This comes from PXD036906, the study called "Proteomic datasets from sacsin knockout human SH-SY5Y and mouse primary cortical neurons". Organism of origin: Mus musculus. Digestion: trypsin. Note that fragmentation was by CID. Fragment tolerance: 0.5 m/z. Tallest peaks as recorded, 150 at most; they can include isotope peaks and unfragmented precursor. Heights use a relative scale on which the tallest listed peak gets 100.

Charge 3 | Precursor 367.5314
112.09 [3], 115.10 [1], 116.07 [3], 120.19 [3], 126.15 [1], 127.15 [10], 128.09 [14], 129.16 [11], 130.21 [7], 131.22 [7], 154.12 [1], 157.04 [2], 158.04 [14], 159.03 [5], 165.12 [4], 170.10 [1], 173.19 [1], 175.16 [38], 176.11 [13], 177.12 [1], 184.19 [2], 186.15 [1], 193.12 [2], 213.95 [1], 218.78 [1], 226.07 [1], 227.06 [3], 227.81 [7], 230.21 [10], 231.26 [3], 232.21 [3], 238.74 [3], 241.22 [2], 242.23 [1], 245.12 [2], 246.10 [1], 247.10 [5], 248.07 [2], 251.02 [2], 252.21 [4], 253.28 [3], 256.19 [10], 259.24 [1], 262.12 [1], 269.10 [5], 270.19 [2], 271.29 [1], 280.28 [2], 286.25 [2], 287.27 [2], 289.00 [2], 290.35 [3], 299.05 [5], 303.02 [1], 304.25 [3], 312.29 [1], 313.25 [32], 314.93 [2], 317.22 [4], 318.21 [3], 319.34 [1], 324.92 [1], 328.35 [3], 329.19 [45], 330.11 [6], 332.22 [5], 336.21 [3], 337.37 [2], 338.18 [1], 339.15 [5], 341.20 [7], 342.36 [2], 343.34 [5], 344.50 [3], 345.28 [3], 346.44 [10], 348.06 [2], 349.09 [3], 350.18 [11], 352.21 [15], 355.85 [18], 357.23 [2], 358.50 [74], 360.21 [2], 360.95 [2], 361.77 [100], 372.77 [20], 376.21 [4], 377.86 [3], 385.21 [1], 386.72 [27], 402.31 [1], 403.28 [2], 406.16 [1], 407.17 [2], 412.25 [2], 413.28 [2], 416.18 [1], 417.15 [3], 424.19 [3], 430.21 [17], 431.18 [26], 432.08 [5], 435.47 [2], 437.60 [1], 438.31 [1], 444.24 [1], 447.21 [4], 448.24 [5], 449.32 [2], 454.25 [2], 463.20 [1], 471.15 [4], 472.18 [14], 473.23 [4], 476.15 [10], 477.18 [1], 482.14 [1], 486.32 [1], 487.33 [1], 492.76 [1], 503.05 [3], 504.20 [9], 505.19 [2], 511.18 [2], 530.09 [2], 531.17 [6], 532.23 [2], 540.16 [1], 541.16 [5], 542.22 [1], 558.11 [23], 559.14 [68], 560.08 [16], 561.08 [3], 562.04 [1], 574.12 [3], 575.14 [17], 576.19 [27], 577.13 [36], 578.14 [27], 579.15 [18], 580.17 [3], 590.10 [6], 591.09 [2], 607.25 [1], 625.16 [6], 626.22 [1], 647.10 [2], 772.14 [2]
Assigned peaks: 120.19 Imm-F | 158.04 y1-NH3 | 175.16 y1 | 232.21 y2 | 256.19 b3²⁺ | 313.25 b4²⁺ | 329.19 y3 | 361.77 prec-H2O³⁺ | 386.72 b5²⁺ | 454.25 b2 | 476.15 y4 | 477.18 y4 isotope
Sequence: [+229.1629]-HSGNFPGR (almost certain, 98%)
Modifications: a TMT 6/10/11-plex tag on the N-terminus
Molecular formula: C45[13C]4H74N15[15N]O13
Mass error: -0.2 ppm
Share of listed intensity explained: 26%
Protein match: RNA binding motif protein 6 (Rbm6, S4R1W5)
Protein positions: 43-50
Taxon: Mus musculus
Order taken from the database: H1-S2